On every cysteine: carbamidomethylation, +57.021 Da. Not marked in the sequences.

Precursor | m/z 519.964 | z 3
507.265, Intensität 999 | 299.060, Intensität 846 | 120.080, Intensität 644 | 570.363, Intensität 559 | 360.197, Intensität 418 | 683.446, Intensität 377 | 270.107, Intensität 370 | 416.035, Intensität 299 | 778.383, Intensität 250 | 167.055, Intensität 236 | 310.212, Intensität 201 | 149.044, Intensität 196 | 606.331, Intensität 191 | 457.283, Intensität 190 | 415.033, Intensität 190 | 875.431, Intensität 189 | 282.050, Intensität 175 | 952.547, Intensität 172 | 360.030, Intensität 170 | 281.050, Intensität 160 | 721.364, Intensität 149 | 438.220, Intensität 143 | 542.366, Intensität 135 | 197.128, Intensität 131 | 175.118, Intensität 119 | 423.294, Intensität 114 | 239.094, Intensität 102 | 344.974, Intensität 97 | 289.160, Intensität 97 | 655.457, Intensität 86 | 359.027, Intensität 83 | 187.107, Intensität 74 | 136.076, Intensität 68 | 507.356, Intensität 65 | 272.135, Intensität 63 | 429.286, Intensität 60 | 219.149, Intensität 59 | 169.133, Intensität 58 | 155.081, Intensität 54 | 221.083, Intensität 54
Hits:
  IPVLFLPGDVFANR: 0.98
PTMs: none | Chemical formula: C75H116N18O18 | Monoisotopic mass: 1556.8715 Da | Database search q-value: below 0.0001 | Residues whose order the peaks leave open: I1-V3
Annotation: y1 175.118; y2 289.160; y3 360.197; y4 507.265; y5 606.331; y6 721.364; y7 778.383; y8 875.431; y8²⁺ 438.220; b3 310.212; b4 423.294; b5 570.363; b6 683.446; b9 952.547; y2-NH3 272.135; a5 542.366; internal PG 155.081; internal PV-CO 169.133; internal PV 197.128; internal PGD 270.107; F immonium 120.080

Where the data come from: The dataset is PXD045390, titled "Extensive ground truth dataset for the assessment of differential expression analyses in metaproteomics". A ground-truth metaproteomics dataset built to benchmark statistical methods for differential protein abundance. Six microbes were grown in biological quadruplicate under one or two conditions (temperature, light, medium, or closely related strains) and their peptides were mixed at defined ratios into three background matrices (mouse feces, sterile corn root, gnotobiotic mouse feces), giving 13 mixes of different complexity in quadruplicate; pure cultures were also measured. Protease used: trypsin. These are HCD spectra acquired on Orbitrap Exploris 480.